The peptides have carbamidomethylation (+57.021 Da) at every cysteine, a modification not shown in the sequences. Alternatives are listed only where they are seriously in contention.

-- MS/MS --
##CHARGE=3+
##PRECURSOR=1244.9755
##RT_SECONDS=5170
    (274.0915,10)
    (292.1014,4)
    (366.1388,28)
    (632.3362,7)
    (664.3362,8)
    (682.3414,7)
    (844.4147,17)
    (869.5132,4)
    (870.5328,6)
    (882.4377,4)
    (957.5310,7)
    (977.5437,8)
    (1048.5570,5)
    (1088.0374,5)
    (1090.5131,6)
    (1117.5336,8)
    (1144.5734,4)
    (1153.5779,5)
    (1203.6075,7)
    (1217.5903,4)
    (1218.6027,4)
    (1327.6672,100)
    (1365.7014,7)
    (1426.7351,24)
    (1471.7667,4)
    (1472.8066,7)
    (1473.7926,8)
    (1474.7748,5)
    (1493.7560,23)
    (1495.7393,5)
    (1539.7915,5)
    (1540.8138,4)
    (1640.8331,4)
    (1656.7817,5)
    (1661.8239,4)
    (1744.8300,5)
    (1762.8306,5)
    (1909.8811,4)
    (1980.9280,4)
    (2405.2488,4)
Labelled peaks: [(1327.6672, "y12"), (1426.7351, "y13"), (1493.7560, "b14"), (844.4147, "y8"), (1117.5336, "y10"), (664.3362, "y12 2+"), (632.3362, "y6"), (1365.7014, "b13"), (1088.0374, "b21-H2O 2+"), (2405.2488, "b23")]
Proposed sequence: STTDNDIALLHLAQPATLSQ[Deamidated]TIVPICLPDSGLAER at M+1
Est. probability: 0.90
Next best: none
Modifications: deamidation on Q20
Chemical formula: C161H267N43O56S
Monoisotopic mass: 3730.9088 Da
Matched intensity: 52%
Measured neutral mass: 3731.905 Da (M+1 peak)
Order not shown by the fragments: S1-A13, P15-I22, P24-I25, C26-L27, P28-D29, S30-R35

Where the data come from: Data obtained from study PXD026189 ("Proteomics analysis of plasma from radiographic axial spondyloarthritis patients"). Sample from Homo sapiens. Plasma proteomics of biologic-naive axial spondyloarthritis patients before and during treatment with the TNF inhibitor adalimumab, sampled at baseline, day 3-5, week 2 and week 14. Patients were classified as responders or non-responders by ASAS20 at week 14 to find markers of treatment effect and response. Sample conditions: material: depleted plasma; treatment: adalimumab; clinical group: axial spondyloarthritis, non-responder. Digestion enzyme: trypsin. The instrument was Q Exactive HF.